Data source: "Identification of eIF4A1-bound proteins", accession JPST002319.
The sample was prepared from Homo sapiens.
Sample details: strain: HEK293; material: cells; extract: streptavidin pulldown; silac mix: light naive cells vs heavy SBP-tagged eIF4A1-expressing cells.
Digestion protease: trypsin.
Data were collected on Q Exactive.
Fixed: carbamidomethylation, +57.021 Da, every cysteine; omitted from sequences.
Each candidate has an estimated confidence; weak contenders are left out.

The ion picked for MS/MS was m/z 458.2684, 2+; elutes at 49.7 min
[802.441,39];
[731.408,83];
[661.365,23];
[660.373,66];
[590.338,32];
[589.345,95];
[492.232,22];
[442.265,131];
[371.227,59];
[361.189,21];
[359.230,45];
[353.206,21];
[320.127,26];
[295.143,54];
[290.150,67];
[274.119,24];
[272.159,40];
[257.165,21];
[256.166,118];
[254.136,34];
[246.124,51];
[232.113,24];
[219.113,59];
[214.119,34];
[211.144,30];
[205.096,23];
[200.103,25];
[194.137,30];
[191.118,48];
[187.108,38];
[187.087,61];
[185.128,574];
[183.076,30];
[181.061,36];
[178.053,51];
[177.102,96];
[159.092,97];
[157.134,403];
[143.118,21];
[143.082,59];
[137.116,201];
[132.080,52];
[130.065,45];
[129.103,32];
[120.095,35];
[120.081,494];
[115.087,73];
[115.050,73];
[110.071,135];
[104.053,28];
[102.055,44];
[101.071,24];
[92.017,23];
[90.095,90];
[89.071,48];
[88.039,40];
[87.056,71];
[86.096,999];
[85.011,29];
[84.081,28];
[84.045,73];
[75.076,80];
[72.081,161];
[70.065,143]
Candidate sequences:
1. LAAAFAVSR(+10) [0.99]
Mods: a heavy SILAC label on R9
Elemental formula: C35[13C]6H68N8[15N]4O11
Calculated monoisotopic mass: 914.5213 Da
Bond coverage: 7 of 8
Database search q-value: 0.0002
Measured neutral mass: 914.522 Da
Ions assigned:
272.159 → y2
371.227 → y3
442.265 → y4
660.373 → y6
802.441 → y8
185.128 → b2
256.166 → b3
731.408 → b8
157.134 → a2
115.087 → internal AA-CO
143.082 → internal AA
187.108 → internal VS
191.118 → internal AF-CO
214.119 → internal AAA
219.113 → internal AF
290.150 → internal AAF
361.189 → internal AAAF
72.081 → imm(V)
86.096 → imm(L/I)
120.081 → imm(F)